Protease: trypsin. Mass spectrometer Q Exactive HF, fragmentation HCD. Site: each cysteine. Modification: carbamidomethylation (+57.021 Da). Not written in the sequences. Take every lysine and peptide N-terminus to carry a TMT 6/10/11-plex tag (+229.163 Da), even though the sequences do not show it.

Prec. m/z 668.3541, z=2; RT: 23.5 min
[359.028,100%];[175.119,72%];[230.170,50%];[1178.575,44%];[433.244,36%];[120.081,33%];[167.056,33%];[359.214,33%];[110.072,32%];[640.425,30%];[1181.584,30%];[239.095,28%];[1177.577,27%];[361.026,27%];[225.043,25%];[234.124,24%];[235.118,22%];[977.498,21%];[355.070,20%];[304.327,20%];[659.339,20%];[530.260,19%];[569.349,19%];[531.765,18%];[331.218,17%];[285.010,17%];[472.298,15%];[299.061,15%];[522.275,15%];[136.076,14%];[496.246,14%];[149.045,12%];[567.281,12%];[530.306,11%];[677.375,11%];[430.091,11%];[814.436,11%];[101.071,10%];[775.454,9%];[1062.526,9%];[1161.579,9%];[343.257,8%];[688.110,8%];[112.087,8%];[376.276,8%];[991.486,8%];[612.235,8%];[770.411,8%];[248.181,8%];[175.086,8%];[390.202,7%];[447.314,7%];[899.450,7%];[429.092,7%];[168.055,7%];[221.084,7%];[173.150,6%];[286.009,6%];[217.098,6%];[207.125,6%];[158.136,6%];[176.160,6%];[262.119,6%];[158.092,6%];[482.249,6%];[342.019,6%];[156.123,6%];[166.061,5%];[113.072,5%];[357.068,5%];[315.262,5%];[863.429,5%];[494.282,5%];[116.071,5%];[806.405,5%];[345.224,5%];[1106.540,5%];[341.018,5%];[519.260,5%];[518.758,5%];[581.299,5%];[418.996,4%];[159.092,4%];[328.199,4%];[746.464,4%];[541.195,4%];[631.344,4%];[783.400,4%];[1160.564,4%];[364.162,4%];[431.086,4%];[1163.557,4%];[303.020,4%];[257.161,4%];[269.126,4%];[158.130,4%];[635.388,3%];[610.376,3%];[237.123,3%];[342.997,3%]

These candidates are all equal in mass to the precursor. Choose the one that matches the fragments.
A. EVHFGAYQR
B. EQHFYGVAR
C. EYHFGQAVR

The answer is C.

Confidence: 99%
Peaks accounted for: imm(Q) 101.071; imm(H) 110.072; imm(R-NH3) 112.087; imm(F) 120.081; imm(Y) 136.076; y1-NH3 158.092; y1 175.119; whole tag 230.170; y2-NH3 257.161; y3-NH3 328.199; a1 331.218; y3 345.224; b1 359.214; a2 494.282; b6++ 496.246; b2 522.275; y5 530.306; b7++ 531.765; b8++ 581.299; a3 631.344; b3 659.339; y6 677.375; b4 806.405; y7 814.436; b5 863.429; y8 977.498; b6 991.486; b7 1062.526